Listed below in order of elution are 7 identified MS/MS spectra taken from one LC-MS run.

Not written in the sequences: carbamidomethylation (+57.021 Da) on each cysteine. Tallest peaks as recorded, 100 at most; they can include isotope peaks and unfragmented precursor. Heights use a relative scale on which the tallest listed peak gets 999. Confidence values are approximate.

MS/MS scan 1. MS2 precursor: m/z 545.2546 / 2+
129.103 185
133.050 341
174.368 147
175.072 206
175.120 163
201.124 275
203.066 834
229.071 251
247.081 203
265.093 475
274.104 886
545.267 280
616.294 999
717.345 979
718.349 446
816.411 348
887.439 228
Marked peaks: {"616.294": "y6", "717.345": "y7 +T", "816.411": "y8 +V", "887.439": "y9 +A", "203.066": "b2 +SD", "274.104": "b3 +A", "129.103": "y1-H2O", "201.124": "y2-NH3", "175.072": "a2", "718.349": "y7 13C"}
ID: SDAVTPDGEAK
Probability: 90%
Formula: C44H72N12O20 | Precursor mass error: -3.6 ppm | Intensity explained: 74% | Backbone bonds with an ion: 4 of 10 | Species: Aspergillus oryzae

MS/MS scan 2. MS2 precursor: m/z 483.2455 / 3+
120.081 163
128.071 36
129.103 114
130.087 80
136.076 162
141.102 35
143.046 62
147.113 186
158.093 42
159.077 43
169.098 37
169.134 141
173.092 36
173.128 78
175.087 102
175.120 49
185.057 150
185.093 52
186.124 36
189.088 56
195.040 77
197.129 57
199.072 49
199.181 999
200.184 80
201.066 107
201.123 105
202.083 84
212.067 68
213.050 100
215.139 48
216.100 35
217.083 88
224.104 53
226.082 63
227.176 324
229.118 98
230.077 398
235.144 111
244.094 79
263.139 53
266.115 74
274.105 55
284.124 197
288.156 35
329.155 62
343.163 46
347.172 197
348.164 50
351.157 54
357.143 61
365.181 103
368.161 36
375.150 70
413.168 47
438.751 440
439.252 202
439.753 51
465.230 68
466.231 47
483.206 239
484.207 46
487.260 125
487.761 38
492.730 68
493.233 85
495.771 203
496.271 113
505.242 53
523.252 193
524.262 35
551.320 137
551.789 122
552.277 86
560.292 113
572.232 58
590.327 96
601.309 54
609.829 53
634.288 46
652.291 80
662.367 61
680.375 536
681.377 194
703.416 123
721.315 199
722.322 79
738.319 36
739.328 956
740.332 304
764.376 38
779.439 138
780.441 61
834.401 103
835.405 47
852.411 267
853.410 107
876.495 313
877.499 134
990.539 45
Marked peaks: {"147.113": "y1 +K", "680.375": "y5", "779.439": "y6 +V", "876.495": "y7 +P", "438.751": "y7++", "990.539": "y8 +N", "495.771": "y8++", "560.292": "y9++ +E", "609.829": "y10++ +V", "230.077": "b2 +DN", "572.232": "b5 +VEN", "129.103": "y1-H2O", "130.087": "y1-NH3", "662.367": "y5-H2O", "487.260": "y8-NH3++", "601.309": "y10-NH3++", "212.067": "b2-H2O", "213.050": "b2-NH3", "202.083": "a2", "343.163": "internal NVE", "120.081": "Imm-F", "439.252": "y7++ 13C", "439.753": "y7++ 13C2", "487.761": "y8-NH3++ 13C", "496.271": "y8++ 13C", "681.377": "y5 13C", "780.441": "y6 13C", "877.499": "y7 13C"}
ID: DNVENPVETFRK
Probability: 99%
Formula: C62H98N18O22 | Precursor mass error: +3.0 ppm | Intensity explained: 34% | Backbone bonds with an ion: 7 of 11 | Species: Aspergillus oryzae

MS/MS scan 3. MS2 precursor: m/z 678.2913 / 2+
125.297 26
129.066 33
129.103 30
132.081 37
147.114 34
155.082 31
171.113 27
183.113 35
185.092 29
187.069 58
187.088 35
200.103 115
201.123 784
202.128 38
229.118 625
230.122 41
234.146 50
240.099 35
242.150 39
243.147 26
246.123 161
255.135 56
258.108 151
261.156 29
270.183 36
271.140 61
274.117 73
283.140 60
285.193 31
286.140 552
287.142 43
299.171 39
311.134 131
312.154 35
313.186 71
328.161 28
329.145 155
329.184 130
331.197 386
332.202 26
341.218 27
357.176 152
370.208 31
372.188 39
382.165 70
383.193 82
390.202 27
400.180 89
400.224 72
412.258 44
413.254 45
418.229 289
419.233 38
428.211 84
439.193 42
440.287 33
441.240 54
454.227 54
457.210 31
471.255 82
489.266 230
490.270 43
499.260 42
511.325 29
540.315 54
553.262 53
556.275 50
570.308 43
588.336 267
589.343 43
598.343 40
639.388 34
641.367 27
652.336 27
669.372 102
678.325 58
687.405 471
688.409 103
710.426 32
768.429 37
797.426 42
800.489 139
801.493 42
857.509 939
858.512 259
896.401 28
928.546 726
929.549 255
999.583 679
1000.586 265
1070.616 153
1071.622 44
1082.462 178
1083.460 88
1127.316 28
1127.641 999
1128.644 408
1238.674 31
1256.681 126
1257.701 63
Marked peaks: {"147.114": "y1 +K", "261.156": "y3 +GG", "390.202": "y4 +E", "553.262": "y5 +Y", "652.336": "y6 +V", "896.401": "y8 +DE", "1082.462": "y10 +GE", "274.117": "b2 +SW", "129.103": "y1-H2O", "243.147": "y3-H2O", "372.188": "y4-H2O", "246.123": "a2", "1083.460": "y10 13C"}
ID: SWGEDEVYEGGK
Probability: 90%
Formula: C59H82N14O23 | Precursor mass error: +0.2 ppm | Intensity explained: 6% | Backbone bonds with an ion: 7 of 11 | Species: Aspergillus oryzae

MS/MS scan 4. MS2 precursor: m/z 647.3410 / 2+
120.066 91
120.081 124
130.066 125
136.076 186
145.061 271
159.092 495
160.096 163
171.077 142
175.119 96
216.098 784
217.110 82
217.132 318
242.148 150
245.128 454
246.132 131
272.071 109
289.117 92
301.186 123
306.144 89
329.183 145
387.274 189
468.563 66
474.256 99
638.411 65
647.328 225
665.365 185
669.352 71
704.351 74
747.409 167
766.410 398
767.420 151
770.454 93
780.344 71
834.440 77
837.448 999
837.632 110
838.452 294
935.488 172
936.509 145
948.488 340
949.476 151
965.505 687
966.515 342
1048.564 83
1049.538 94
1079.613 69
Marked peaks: {"175.119": "y1 +R", "387.274": "y3 +LV", "665.365": "y5 +YD", "766.410": "y6 +T", "837.448": "y7 +A", "965.505": "y8 +Q", "145.061": "b2 +SG", "216.098": "b3 +A", "329.183": "b4 +L", "948.488": "y8-NH3", "474.256": "y8-H2O++", "301.186": "a4", "242.148": "internal LQ", "136.076": "Imm-Y", "767.420": "y6 13C", "838.452": "y7 13C", "966.515": "y8 13C"}
ID: SGALQATYDLVR
Probability: 99%
Formula: C56H92N16O19 | Precursor mass error: -3.9 ppm | Intensity explained: 57% | Backbone bonds with an ion: 8 of 11 | Species: Aspergillus oryzae

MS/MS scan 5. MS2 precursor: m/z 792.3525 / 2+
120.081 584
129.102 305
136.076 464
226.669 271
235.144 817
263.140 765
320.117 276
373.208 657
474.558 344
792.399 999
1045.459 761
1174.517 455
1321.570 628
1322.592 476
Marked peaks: {"373.208": "y3 +PEK", "1045.459": "y9", "1321.570": "y11 +FE", "263.140": "b2 +VY", "129.102": "y1-H2O", "235.144": "a2", "120.081": "Imm-F", "136.076": "Imm-Y"}
ID: VYFEGWNDAEPEK
Probability: 90%
Formula: C73H98N16O24 | Precursor mass error: -2.2 ppm | Intensity explained: 64% | Backbone bonds with an ion: 3 of 12 | Species: Aspergillus oryzae

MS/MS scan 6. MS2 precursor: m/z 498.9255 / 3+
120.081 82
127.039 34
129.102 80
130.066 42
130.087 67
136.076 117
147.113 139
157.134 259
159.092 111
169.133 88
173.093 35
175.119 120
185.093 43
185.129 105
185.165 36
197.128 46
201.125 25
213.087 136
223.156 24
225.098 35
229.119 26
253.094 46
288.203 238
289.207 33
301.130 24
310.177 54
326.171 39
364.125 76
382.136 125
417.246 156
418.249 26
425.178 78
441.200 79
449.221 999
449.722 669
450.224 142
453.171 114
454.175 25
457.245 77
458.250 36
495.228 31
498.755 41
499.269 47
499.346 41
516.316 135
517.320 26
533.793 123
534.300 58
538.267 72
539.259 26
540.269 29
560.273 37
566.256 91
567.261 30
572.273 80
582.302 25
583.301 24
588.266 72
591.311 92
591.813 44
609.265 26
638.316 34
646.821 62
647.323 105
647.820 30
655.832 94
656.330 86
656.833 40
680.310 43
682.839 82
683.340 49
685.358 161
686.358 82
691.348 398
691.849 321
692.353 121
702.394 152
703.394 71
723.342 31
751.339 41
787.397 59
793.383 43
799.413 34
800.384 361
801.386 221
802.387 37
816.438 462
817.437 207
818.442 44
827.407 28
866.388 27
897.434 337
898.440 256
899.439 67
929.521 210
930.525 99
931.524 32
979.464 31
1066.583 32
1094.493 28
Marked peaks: {"175.119": "y1 +R", "288.203": "y2 +I", "417.246": "y3 +E", "516.316": "y4 +V", "702.394": "y5 +W", "816.438": "y6 +N", "929.521": "y7 +I", "1066.583": "y8 +H", "533.793": "y8++", "591.311": "y9++ +D", "655.832": "y10++ +E", "691.348": "y11++ +A", "185.129": "b2 +LA", "566.256": "b5 +EDH", "793.383": "b7 +IN", "979.464": "b8 +W", "799.413": "y6-NH3", "582.302": "y9-H2O++", "646.821": "y10-H2O++", "682.839": "y11-NH3++", "157.134": "a2", "201.125": "internal VE-CO", "225.098": "internal DH-CO", "229.119": "internal VE", "253.094": "internal DH", "301.130": "internal NW", "364.125": "internal EDH-H2O", "382.136": "internal EDH", "453.171": "internal AEDH", "159.092": "Imm-W", "289.207": "y2 13C", "418.249": "y3 13C", "454.175": "internal AEDH 13C", "517.320": "y4 13C", "567.261": "b5 13C", "591.813": "y9++ 13C", "656.330": "y10++ 13C", "656.833": "y10++ 13C2", "683.340": "y11-NH3++ 13C", "691.849": "y11++ 13C", "692.353": "y11++ 13C2", "703.394": "y5 13C", "817.437": "y6 13C", "818.442": "y6 13C2", "930.525": "y7 13C", "931.524": "y7 13C2"}
ID: LAEDHINWVEIR
Probability: 99%
Formula: C67H103N19O20 | Precursor mass error: -5.3 ppm | Intensity explained: 46% | Backbone bonds with an ion: 11 of 11 | Species: Aspergillus oryzae
Further peaks fit a co-eluting peptide: VPDLDFYK (2+, m/z 498.75): y1 147.113, b2 197.128, y2 310.177, y3 457.245, b5 540.269, y4 572.273, y5 685.358, y6 800.384, y7 897.434

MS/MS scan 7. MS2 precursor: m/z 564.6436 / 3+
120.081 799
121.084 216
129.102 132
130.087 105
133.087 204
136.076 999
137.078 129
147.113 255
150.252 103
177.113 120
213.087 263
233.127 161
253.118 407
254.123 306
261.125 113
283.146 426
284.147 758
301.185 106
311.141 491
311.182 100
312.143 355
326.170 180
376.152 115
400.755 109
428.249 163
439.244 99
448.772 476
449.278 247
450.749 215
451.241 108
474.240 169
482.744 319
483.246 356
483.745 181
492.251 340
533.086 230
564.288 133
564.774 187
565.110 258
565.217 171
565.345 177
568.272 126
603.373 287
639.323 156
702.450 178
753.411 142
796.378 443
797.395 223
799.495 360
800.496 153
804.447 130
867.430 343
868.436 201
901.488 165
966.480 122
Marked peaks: {"147.113": "y1 +K", "603.373": "y5", "702.450": "y6 +V", "799.495": "y7 +P", "448.772": "y8++ +P", "568.272": "b5", "796.378": "b7 +LD", "129.102": "y1-H2O", "130.087": "y1-NH3", "326.170": "internal LDP", "449.278": "y8++ 13C", "800.496": "y7 13C"}
ID: TTVHELDPPVLETIK
Probability: 90%
Formula: C76H126N18O25 | Precursor mass error: -3.1 ppm | Intensity explained: 21% | Backbone bonds with an ion: 6 of 14 | Species: Aspergillus oryzae
Further peaks fit a co-eluting peptide: YPDLFPTM(ox)K (2+, m/z 564.28): b2 261.125, b3 376.152, y4 492.251, y5 639.323, y7 867.430

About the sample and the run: The study covers Lathyrus oleraceus and Aspergillus oryzae RIB40. Aqueous extracts of colonized peas; SDC lysis, TCEP/CAA reduction-alkylation, Lys-C/trypsin digestion, C18 cleanup; nanoLC C18 85 min gradient, Orbitrap Exploris 480 DDA HCD, technical triplicates. Experimental condition: material: aqueous extract of colonized pea; time: 7 days; medium: whole yellow pea (solid-state fermentation). The digestion used trypsin. The peptides were measured on Orbitrap Exploris 480.